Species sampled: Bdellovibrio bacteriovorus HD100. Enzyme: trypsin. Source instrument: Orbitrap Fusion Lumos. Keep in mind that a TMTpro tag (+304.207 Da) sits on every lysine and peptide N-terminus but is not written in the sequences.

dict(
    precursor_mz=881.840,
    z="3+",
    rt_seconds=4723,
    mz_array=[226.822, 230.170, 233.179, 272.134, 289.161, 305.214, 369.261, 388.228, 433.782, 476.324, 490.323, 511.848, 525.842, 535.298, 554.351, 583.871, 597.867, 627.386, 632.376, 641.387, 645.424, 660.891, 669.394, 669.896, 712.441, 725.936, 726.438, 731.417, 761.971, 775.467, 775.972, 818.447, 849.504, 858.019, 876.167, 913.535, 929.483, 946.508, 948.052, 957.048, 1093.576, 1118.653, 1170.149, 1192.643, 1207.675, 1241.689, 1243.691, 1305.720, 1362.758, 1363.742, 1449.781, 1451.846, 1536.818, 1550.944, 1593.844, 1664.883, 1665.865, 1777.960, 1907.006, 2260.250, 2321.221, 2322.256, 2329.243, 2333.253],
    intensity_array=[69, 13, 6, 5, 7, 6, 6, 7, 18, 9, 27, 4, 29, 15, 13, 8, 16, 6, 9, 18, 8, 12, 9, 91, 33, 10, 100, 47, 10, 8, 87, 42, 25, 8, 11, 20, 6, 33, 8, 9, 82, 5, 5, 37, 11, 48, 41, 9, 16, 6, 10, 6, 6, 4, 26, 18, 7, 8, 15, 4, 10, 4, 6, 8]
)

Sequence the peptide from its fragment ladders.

At charge 3+, a precursor m/z of 881.840 gives a neutral mass of 2642.498 Da.

y fragments, read from the C-terminus, starting with one water and one proton (19.018):
y2 289.161: +270.143 = tentatively N + R, order unknown
y3 388.228: +99.067 = V
y4 535.298: +147.070 = F
y6 731.417: +196.119 = tentatively P + V, order unknown
y7 818.447: +87.030 = S
y8 946.508: +128.061 = Q
y9 1093.576: +147.068 = F
y10 1192.643: +99.067 = V
y11 1305.720: +113.077 = L/I
y12 1362.758: +57.038 = G
y13 1449.781: +87.023 = S
y14 1536.818: +87.037 = S
y15 1593.844: +57.026 = G
y16 1664.883: +71.039 = A
y17 1777.960: +113.077 = L/I
y18 1907.006: +129.046 = E
From the last y ion to the intact peptide (MH+): 736.50 = K(+304.21) with the terminal +304.21

So far the sequence reads KELAGSSGLVFQS(196.119 Da)FV(270.143 Da), with masses in place of the unread parts. L stands for leucine or isoleucine, which have the same mass.

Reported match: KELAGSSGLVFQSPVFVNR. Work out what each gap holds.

196.119 Da is PV, whose residues add up to 196.121.
270.143 Da is NR, whose residues add up to 270.144.
Its calculated mass is 2642.504 Da, and the precursor gives 2642.498.

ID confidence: firm, 99%
Fragment annotation: y2 = 289.161, y3 = 388.228, y4 = 535.298, y6 = 731.417, y7 = 818.447, y8 = 946.508, y9 = 1093.576, y10 = 1192.643, y11 = 1305.720, y12 = 1362.758, y13 = 1449.781, y14 = 1536.818, y15 = 1593.844, y16 = 1664.883, y17 = 1777.960, y18 = 1907.006, b1^2+ = 369.261, b2^2+ = 433.782, b3^2+ = 490.323, b4^2+ = 525.842, b5^2+ = 554.351, b6^2+ = 597.867, b7^2+ = 641.387, b8^2+ = 669.896, b9^2+ = 726.438, b10 = 1550.944, b10^2+ = 775.972, b11^2+ = 849.504, b12^2+ = 913.535, b13^2+ = 957.048, y2-17 = 272.134, y8-17 = 929.483, b7-18^2+ = 632.376, b8-18^2+ = 660.891, b13-18^2+ = 948.052, prec-17^3+ = 876.167, whole tag = 305.214